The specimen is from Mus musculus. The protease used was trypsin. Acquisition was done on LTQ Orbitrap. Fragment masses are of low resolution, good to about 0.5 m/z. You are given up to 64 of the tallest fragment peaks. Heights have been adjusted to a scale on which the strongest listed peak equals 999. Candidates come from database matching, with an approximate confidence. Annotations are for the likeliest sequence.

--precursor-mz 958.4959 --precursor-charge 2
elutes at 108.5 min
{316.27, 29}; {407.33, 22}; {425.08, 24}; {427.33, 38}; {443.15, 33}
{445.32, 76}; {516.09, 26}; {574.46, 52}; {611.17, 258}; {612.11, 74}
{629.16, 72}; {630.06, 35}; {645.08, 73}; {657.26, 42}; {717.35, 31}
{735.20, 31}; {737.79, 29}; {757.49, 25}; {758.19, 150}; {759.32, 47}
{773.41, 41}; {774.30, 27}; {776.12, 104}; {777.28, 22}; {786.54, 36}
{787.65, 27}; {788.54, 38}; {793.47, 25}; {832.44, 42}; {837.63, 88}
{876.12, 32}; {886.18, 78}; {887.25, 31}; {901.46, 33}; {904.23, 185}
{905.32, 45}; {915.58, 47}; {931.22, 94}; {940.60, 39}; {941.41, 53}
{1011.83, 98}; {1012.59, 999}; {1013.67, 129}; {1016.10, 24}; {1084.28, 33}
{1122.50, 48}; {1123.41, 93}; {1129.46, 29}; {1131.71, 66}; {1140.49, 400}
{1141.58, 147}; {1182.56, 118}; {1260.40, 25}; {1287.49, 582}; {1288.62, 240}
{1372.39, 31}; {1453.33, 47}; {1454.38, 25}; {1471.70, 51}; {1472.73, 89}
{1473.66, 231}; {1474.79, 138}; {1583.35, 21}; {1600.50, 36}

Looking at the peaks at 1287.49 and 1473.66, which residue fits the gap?
They sit 186.17 apart, and that matches tryptophan (W) (residue mass 186.08).

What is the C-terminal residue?
Lysine (K)

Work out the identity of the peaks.
mz,ion
316.27,y2
445.32,y3
657.26,y5
1012.59,y8
1140.49,y9
1287.49,y10
1473.66,y11
837.63,y13++
443.15,b4
629.16,b5
776.12,b6
904.23,b7
1372.39,b11
1471.70,b12
1600.50,b13
1122.50,y9-H2O
1123.41,y9-NH3
425.08,b4-H2O
611.17,b5-H2O
758.19,b6-H2O
886.18,b7-H2O
612.11,b5-H2O isotope
630.06,b5 isotope
759.32,b6-H2O isotope
777.28,b6 isotope
905.32,b7 isotope
1013.67,y8 isotope
1141.58,y9 isotope
1288.62,y10 isotope
1474.79,y11 isotope

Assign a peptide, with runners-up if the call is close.
EISLWFQPEELVEYK(+6.02) (confident)